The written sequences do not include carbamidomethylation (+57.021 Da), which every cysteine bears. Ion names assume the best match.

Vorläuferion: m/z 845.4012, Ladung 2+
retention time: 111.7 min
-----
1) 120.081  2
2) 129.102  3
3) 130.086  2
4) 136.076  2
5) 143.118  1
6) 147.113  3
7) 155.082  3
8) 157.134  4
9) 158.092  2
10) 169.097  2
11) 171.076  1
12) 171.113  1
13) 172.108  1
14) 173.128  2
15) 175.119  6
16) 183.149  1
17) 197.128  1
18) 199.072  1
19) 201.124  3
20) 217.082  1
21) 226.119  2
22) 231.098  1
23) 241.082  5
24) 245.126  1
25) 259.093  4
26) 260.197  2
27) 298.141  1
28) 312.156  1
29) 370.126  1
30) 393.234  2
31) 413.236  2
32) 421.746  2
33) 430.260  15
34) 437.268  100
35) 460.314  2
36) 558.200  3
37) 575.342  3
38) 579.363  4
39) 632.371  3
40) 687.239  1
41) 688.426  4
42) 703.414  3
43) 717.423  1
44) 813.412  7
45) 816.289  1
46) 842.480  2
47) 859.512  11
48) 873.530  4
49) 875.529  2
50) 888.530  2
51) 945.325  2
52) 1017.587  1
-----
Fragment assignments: 147.11: y(1) +K, 260.20: y(2) +L, 460.31: y(4) +TV, 575.34: y(5) +D, 688.43: y(6) +I, 201.12: b(2) +IS, 129.10: y(1)-H2O, 130.09: y(1)-NH3, 298.14: b(3)-H2O, 173.13: a(2), 813.41: prec-CH4SO(2+)
Proposed sequence: ISDLCEM(+15.99)HIDTVLK
Est. probability: 90%
Runners-up: none close
Modifications: oxidation on M7
Formula: C71H120N18O25S2
Calculated monoisotopic mass: 1688.8113 Da
Precursor mass error: -13.9 ppm
Share of listed intensity explained: 13%
Bonds covered: 6 of 13
Protein: AAA+ ATPase domain-containing protein (DNAH8, A0ABI8A0G1)
Organism: Felis catus
Observed mass: 1688.788 Da
Order taken from the database: I1-S2, D3-H8, T11-V12

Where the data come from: Derived from Felis catus. Protein cleavage by trypsin. Instrument: Q Exactive HF (fragmentation by HCD).